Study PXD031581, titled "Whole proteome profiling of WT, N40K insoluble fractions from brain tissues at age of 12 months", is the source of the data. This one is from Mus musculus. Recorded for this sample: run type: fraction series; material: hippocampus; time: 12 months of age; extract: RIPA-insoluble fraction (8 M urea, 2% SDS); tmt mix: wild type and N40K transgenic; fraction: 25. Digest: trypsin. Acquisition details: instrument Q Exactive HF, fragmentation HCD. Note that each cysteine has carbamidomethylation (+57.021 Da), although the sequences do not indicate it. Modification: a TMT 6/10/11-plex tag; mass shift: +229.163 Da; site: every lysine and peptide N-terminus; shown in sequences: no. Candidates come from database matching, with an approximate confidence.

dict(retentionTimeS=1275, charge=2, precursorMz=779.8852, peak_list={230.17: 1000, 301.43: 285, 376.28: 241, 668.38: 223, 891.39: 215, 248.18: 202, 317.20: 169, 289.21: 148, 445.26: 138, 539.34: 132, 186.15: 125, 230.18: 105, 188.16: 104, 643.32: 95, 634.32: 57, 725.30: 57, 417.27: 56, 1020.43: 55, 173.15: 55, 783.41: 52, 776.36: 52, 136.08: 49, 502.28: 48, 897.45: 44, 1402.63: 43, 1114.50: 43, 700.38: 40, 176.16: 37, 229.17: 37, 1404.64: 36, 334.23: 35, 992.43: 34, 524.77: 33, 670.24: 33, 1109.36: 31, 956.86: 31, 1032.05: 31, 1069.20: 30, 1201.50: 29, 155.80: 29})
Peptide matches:
  SQGCNDEYK (99%)
Molecular formula: C59[13C]8H105N15[15N]2O23S
Calculated monoisotopic mass: 1557.7499 Da
Intensity explained: 63%
Bonds covered: 8 of 8
Protein: N-alpha-acetyltransferase 25, NatB auxiliary subunit (Naa25, Q8BWZ3)
Neutral mass: 1557.756 Da
Order not fixed by the main ion series: none
Interpreted peaks: Imm-Y at 136.08, tag ion at 230.17, a1 at 289.21, b1 at 317.20, y1 at 376.28, a2 at 417.27, b2 at 445.26, b3 at 502.28, y2 at 539.34, y3 at 668.38, b5 at 776.36, y4 at 783.41, b6 at 891.39, y5 at 897.45, a7 at 992.43, b7 at 1020.43, y7 at 1114.50